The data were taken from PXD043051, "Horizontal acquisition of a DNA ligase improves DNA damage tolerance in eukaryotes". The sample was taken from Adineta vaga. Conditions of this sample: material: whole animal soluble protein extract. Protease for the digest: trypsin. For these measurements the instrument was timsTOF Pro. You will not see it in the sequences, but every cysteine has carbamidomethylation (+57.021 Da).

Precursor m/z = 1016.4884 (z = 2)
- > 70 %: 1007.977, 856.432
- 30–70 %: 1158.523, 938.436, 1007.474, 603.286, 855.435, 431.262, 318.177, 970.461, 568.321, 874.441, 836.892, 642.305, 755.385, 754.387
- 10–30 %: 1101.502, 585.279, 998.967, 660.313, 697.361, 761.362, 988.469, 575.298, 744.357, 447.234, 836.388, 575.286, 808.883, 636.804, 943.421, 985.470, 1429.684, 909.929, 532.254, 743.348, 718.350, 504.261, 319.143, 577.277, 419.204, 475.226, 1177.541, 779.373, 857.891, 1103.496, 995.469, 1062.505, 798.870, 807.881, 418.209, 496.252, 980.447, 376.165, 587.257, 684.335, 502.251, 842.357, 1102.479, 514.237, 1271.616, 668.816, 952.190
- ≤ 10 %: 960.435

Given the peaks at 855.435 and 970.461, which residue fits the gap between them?
It works out to 115.026, which fits aspartate (D) (residue mass 115.027).

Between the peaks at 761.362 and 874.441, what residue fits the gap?
With a residue mass of 113.084, leucine or isoleucine (L/I) matches the gap of 113.079.

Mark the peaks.
y3 (318.177); y4 (431.262); y5 (568.321); y6 (697.361); y7 (754.387); y8 (855.435); y9 (970.461); y10 (1101.502); y11 (1158.523); y12 (1271.616); y14 (1429.684); y16^2+ (779.373); y17^2+ (807.881); y18^2+ (836.388); y19^2+ (909.929); y20^2+ (938.436); b5 (418.209); b6 (475.226); b7 (532.254); b8 (603.286); b9 (660.313); b10 (761.362); b11 (874.441); b13 (1062.505); b14 (1177.541); b19^2+ (857.891); b21^2+ (943.421); y17-18^2+ (798.870); b7-18 (514.237); b8-18 (585.279); b9-18 (642.305); b10-18 (743.348); b11-18 (856.432); a6 (447.234); a7 (504.261); a8 (575.298); prec-18^2+ (1007.474); prec-17^2+ (1007.977); internal-GFGG (319.143); y18^2+ iso1 (836.892)

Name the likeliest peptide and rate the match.
GVGFGGGAGTLGMDTGEHLGNK
Confidence in the match: 99%